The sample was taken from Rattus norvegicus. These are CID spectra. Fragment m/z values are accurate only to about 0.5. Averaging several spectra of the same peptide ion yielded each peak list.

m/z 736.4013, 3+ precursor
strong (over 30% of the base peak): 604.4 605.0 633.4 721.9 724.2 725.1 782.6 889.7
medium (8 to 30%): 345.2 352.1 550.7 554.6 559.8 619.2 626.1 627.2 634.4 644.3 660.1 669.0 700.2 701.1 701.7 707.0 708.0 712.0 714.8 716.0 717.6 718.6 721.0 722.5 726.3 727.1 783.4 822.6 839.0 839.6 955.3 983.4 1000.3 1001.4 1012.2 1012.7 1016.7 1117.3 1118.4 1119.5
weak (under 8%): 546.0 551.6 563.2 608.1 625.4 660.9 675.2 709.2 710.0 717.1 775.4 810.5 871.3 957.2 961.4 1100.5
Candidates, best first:
1) ALNMTLVQEPPPVSTVVHFK: 90%
Modifications: none
Molecular formula: C101H163N25O28S
Intensity explained: 28%
Assignments:
604.4 y11^2+
644.3 b6
669.0 y12^2+
675.2 y18^3+
782.6 y14^2+
839.0 y15^2+
871.3 b8
889.7 y16^2+
955.3 y17^2+
983.4 b9-NH3
1012.2 y18^2+